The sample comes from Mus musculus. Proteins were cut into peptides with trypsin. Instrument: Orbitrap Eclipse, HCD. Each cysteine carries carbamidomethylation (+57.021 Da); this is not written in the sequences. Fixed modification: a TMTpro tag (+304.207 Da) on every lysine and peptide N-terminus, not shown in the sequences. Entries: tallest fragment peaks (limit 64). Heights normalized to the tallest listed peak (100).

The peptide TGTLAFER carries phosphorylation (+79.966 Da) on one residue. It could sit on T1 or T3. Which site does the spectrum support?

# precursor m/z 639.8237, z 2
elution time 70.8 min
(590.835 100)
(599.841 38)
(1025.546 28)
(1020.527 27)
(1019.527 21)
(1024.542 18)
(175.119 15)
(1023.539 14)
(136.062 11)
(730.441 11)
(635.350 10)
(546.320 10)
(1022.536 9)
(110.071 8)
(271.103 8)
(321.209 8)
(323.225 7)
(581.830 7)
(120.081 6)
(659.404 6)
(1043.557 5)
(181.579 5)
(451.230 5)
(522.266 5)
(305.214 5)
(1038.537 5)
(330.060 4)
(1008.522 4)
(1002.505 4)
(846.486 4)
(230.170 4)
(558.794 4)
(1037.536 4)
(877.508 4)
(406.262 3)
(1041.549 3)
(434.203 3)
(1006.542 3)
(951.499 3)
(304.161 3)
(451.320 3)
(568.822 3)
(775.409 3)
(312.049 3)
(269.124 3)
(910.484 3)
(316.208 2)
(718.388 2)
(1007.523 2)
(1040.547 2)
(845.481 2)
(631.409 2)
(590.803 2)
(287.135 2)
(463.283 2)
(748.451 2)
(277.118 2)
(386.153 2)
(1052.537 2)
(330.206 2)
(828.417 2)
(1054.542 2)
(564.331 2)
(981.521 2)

The site turns out to be T3: TGT(ph)LAFER. ion(s): b1 at 406.262 and b2 at 463.283 | fits: T3 | does not fit: T1.

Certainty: high
Explained peaks: y1 at 175.119 | y2 at 304.161 | y3 at 451.230 | y4 at 522.266 | y5 at 635.350 | b1 at 406.262 | b2 at 463.283 | b5 at 828.417 | y2-NH3 at 287.135 | y3-NH3 at 434.203 | y6-H3PO4 at 718.388 | y7-H3PO4 at 775.409 | b3-H3PO4 at 546.320 | b4-H3PO4 at 659.404 | b5-H3PO4 at 730.441 | b6-H3PO4 at 877.508 | precursor-H3PO4^2 at 590.835 | Imm-F at 120.081 | whole tag at 305.214